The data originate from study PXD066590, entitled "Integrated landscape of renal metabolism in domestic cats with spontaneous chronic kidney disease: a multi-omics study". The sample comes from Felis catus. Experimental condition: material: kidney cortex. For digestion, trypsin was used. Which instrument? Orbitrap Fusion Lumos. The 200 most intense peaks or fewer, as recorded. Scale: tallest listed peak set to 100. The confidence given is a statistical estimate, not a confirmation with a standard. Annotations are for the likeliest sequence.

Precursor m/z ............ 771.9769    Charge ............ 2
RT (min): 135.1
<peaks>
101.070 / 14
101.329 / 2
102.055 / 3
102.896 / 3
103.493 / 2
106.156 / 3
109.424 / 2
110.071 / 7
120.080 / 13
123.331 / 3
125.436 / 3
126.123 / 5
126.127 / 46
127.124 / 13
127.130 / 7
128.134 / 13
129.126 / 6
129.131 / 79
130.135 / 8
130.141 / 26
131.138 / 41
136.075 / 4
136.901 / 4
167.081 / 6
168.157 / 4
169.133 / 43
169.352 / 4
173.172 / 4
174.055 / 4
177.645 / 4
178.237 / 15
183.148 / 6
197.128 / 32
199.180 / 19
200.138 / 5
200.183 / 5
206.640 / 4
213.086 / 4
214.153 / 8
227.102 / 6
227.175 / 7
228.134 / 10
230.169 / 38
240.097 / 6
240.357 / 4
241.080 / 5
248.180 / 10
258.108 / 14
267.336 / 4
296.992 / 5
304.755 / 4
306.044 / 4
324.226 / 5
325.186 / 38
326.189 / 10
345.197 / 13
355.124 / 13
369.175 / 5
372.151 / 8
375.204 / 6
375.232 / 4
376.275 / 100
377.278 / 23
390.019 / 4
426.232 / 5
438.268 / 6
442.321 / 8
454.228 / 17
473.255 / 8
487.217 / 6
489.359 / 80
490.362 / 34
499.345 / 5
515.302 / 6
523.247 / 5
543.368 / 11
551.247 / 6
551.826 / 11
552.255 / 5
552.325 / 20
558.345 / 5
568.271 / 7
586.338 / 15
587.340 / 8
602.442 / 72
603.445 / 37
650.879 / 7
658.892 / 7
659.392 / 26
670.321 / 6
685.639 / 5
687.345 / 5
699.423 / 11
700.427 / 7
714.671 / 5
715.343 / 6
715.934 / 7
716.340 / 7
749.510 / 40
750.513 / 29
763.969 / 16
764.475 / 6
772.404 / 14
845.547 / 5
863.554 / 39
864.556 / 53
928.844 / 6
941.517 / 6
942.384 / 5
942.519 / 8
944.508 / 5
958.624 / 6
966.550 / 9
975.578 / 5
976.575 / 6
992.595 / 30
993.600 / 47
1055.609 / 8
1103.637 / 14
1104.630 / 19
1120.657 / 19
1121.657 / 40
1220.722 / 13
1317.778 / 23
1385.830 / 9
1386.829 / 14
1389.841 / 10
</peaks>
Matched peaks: y1 +K(tmt) = 376.275, y2 +L = 489.359, y3 +L = 602.442, y4 +F = 749.510, y5 +N = 863.554, y6 +E = 992.595, y7 +Q = 1120.657, y9^2 +PV = 658.892, b2 +LL = 227.175, b3 +P = 324.226, y6-17 = 975.578, y7-17 = 1103.637, y7-18^2 = 551.826, a2 = 199.180, PVQ internal = 325.186, QEN internal = 372.151, NFL internal = 375.204, LPVQ internal = 438.268, PVQE internal = 454.228, PVQEN internal = 568.271, PVQENF internal = 715.343, Q immonium = 101.070, E immonium = 102.055, F immonium = 120.080, cleaved tag = 230.169, reporter = 126.123, reporter = 126.127, reporter = 127.124, reporter = 127.130, reporter = 128.134, reporter = 129.126, reporter = 129.131, reporter = 130.135, reporter = 130.141, reporter = 131.138, a2 M+1 = 200.183, PVQ internal M+1 = 326.189, y1 M+1 = 377.278, y2 M+1 = 490.362, y3 M+1 = 603.445, y4 M+1 = 750.513
Rank 1: LLPVQENFLLK(tmt) (prob. 0.99)
Modified residues: a TMT 6/10/11-plex tag on K11; Chemical formula: C71[13C]4H124N15[15N]O18; Monoisotopic mass: 1541.9384 Da; Share of listed intensity explained: 55%; Cleavages seen: 9 of 10; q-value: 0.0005; Residues whose order the peaks leave open: none